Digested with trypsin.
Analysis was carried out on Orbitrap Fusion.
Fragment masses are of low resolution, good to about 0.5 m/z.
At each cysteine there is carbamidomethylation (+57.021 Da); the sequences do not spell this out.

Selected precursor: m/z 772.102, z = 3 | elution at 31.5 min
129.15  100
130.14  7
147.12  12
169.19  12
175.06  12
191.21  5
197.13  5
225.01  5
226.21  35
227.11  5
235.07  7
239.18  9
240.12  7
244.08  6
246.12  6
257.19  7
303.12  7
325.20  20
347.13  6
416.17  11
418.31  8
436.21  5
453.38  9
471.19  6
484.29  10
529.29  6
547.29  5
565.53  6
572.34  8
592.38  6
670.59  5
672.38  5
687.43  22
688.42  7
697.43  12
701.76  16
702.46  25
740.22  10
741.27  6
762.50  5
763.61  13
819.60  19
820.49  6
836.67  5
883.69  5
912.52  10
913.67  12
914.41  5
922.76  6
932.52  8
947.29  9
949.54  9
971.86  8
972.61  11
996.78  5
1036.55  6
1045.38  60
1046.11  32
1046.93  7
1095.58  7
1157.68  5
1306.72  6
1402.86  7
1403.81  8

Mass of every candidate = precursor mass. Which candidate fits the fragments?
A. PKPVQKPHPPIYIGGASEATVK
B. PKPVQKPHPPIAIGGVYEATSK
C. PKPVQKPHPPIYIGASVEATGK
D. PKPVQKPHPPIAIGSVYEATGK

Final answer: A, PKPVQKPHPPIYIGGASEATVK.

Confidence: 99%
Marked peaks:
| m/z | ion |
|---|---|
| 129.15 | y1-H2O |
| 147.12 | y1 |
| 226.21 | b2 |
| 246.12 | y2 |
| 347.13 | y3 |
| 418.31 | y4 |
| 529.29 | y5-H2O |
| 547.29 | y5 |
| 687.43 | y7-H2O |
| 697.43 | y20³⁺ |
| 701.76 | y14²⁺ |
| 740.22 | b13-NH3²⁺ or y21³⁺ |
| 762.50 | y8 |
| 912.52 | b8 |
| 932.52 | y10 |
| 947.29 | y18²⁺ |
| 996.78 | y19²⁺ |
| 1045.38 | y20²⁺ |
| 1095.58 | y11 |
| 1402.86 | y14 |
| 1403.81 | y14+i |